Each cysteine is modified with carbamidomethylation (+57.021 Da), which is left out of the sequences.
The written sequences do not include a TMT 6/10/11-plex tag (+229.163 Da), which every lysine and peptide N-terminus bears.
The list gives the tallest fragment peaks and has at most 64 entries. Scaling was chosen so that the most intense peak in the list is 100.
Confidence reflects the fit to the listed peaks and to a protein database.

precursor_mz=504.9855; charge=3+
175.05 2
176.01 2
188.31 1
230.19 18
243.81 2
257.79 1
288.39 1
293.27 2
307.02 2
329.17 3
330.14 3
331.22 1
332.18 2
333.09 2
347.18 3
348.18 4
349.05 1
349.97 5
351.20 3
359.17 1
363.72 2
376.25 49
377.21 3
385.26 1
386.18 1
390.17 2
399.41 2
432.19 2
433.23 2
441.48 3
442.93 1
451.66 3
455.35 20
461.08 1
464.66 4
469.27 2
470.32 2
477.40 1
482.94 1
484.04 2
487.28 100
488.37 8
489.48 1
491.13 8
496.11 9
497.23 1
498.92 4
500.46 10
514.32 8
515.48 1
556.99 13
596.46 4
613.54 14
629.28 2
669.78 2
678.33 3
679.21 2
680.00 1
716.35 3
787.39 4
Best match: RQVIASDLIIR
How sure: 99%
Explained intensity: 16%
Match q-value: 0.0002
Protein's organism: Homo sapiens
Precursor neutral mass: 1511.935 Da
Order not shown by the fragments: R1-I4, S6-L8
What each peak is:
175.05,y(1)
363.72,b(4) 2+
399.41,b(5) 2+
500.46,y(9) 2+ or b(7) 2+
514.32,y(4) or b(2)
556.99,b(8) 2+
613.54,b(9) 2+
716.35,y(6)
787.39,y(7)

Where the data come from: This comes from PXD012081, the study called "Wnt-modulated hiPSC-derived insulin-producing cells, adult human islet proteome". Sample organism: Homo sapiens. Sample details: run type: fraction series; material: hiPSC-derived pancreatic endocrine cells and adult pancreatic islets (mixed in TMT pool); extract: basic pH reversed-phase peptide fraction. Digested with trypsin. Peptides were fragmented with CID and the spectra were recorded on Orbitrap Fusion. The fragment scans are low resolution (about ±0.5 m/z).